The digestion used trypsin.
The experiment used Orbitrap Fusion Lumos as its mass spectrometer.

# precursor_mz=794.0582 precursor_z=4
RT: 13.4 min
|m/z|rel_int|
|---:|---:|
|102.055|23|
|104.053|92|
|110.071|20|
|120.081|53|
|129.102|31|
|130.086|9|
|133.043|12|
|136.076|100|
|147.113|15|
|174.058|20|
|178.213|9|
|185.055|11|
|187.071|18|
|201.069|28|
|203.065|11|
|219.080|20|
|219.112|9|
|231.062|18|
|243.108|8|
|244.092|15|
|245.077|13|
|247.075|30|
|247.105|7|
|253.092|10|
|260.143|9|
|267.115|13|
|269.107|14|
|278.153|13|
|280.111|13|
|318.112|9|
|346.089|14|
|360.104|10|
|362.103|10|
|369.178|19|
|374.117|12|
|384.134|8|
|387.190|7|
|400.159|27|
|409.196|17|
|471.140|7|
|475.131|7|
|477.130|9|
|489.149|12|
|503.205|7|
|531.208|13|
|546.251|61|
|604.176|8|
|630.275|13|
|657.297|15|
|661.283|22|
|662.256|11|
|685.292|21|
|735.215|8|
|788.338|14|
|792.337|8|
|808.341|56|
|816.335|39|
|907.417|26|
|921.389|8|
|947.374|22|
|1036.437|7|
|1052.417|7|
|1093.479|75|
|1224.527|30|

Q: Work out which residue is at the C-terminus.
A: Lysine [K].

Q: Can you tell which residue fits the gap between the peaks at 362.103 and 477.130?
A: The separation is 115.027, consistent with aspartate (D) at residue mass 115.027.

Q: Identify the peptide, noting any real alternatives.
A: MDDDEEMKNQC(cam)FGGEYMGEVFDHMMK 0.99

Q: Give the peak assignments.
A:
E immonium 102.055
M immonium 104.053
H immonium 110.071
F immonium 120.081
y1-H2O 129.102
y1-NH3 130.086
C(cam) immonium 133.043
Y immonium 136.076
y1 147.113
int GE 187.071
int DD-CO 203.065
a2 219.080
int DD 231.062
int NQ 243.108
int GGE 244.092
int DE 245.077
b2 247.075
int DH 253.092
y2-H2O 260.143
int HM 269.107
y2 278.153
int MGE 318.112
int DDD 346.089
int DDE 360.104
b3 362.103
int DEE 374.117
int DHM 384.134
int FDH 400.159
y3 409.196
int DDDE 475.131
b4 477.130
int DDEE 489.149
y4 546.251
y5 661.283
y11-H2O 2+ 685.292
b6 735.215
y6 808.341
y7 907.417
y9 1093.479
y10 1224.527